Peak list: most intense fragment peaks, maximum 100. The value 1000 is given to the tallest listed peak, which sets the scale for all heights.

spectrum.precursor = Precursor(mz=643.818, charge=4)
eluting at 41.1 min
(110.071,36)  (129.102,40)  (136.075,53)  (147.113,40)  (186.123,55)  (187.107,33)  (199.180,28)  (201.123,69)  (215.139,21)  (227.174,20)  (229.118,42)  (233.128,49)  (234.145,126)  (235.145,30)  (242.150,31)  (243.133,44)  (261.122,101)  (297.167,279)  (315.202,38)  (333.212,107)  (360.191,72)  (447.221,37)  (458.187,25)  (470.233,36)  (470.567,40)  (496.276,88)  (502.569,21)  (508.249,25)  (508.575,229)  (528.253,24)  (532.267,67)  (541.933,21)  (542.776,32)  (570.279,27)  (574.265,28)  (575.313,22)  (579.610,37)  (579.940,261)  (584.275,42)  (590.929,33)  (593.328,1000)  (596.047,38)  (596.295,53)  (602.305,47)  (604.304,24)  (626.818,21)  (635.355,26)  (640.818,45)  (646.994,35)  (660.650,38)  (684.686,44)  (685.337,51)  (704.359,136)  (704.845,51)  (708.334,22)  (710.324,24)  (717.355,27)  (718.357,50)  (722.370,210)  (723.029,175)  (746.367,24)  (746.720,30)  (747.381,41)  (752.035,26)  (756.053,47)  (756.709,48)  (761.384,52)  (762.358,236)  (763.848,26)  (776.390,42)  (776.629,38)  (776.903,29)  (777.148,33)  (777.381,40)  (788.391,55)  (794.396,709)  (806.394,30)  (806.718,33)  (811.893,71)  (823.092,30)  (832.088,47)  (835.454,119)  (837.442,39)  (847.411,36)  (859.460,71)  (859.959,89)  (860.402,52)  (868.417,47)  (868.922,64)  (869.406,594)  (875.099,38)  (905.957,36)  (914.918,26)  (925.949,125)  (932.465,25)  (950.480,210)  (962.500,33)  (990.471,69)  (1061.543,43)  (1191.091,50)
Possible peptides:
1. [Acetyl]-LYHAHTHQHLQDVDIEPYVSK - 0.99
Modified residues: acetylation on the N-terminus
Chemical formula: C116H170N32O35
Calculated mass: 2571.2506 Da
Backbone bonds with an ion: 14 of 20
Species: Homo sapiens
Neutral mass: 2571.243 Da
Residues whose order the peaks leave open: H3-H9
Peak annotations: imm(H) (110.071); y(1)-H2O (129.102); imm(Y) (136.075); y(1) (147.113); internal VS (187.107); internal DI-CO (201.123); internal IE-CO (215.139); internal DI (229.118); internal PY-CO (233.128); y(2) (234.145); internal LQ (242.150); internal IE (243.133); internal PY (261.122); y(5)++ (297.167); y(3)-H2O (315.202); y(3) (333.212); internal PYV (360.191); internal PYVS (447.221); internal QDVD (458.187); b(11)+++ (470.233); b(11)+++ isotope (470.567); y(4) (496.276); b(12)+++ (508.575); y(5)-H2O (575.313); b(14)+++ (579.940); b(9)++ (584.275); y(5) (593.328); b(10)++ (640.818); b(16)+++ (660.650); y(6)-H2O (704.359); b(11)++ (704.845); y(6) (722.370); y(19)+++ (752.035); b(12)++ (762.358); y(20)+++ (806.394); b(13)++ (811.893); y(7) (835.454); b(14)-H2O++ (860.402); b(14)++ (869.406); b(15)++ (925.949); y(8)-H2O (932.465); y(8) (950.480); b(16)++ (990.471)

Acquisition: The sample was prepared from Homo sapiens. The protease here was trypsin. Fragmentation = HCD.